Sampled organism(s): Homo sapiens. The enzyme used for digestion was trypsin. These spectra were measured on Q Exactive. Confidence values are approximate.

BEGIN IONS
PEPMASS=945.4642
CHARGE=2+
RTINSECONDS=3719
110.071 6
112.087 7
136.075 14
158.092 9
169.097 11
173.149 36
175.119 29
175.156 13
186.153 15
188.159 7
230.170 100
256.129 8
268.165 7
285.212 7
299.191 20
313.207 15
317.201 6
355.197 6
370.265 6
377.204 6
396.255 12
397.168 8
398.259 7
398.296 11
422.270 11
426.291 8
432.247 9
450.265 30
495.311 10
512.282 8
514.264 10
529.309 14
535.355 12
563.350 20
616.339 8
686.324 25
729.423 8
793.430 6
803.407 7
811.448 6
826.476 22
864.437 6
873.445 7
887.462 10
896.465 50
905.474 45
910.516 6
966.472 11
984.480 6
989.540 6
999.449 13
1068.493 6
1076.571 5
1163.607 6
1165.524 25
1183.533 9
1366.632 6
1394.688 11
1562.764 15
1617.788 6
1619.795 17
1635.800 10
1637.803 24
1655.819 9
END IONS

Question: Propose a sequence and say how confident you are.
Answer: (tmt)-S(ph)VGSSSSYPISPAVSR 0.98

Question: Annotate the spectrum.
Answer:
175.119: y1
529.309: y5
616.339: y6
729.423: y7
826.476: y8
989.540: y9
1076.571: y10
1163.607: y11
1394.688: y14
397.168: b1
158.092: y1-NH3
512.282: y5-NH3
398.259: b2-H3PO4
803.407: b7-H3PO4
966.472: b8-H3PO4
256.129: internal SPA
268.165: internal PAV
355.197: internal SPAV
112.087: immonium R-NH3
136.075: immonium Y
230.170: intact tag